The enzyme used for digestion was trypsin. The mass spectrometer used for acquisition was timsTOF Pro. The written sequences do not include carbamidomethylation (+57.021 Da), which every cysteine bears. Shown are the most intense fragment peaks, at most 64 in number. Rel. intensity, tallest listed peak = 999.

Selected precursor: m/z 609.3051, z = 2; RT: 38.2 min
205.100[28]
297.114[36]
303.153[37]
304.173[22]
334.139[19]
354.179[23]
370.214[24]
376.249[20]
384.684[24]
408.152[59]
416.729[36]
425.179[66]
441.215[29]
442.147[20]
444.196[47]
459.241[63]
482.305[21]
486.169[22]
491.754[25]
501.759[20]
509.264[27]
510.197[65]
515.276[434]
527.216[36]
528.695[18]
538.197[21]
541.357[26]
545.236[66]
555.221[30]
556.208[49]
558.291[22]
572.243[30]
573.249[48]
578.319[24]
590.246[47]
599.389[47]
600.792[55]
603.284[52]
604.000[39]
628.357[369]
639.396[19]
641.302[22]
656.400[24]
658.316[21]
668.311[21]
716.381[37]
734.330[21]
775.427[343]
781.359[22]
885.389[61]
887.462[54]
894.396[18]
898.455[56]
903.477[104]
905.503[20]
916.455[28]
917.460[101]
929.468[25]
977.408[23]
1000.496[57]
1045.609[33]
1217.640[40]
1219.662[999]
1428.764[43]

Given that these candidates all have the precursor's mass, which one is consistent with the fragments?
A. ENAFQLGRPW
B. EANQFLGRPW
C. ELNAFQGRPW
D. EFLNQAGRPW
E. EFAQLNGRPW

Select B (EANQFLGRPW). Matched b and y ions by option: 6 for A, 8 for B, 3 for C, 3 for D and 3 for E.

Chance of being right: 0.99
Interpreted peaks:
205.100 y1
297.114 b3-H2O
425.179 b4-H2O
509.264 y8²⁺
515.276 y4
572.243 b5-H2O
590.246 b5
600.792 prec-NH3²⁺
628.357 y5
775.427 y6
898.455 b8-H2O
903.477 y7
916.455 b8
1000.496 y8-NH3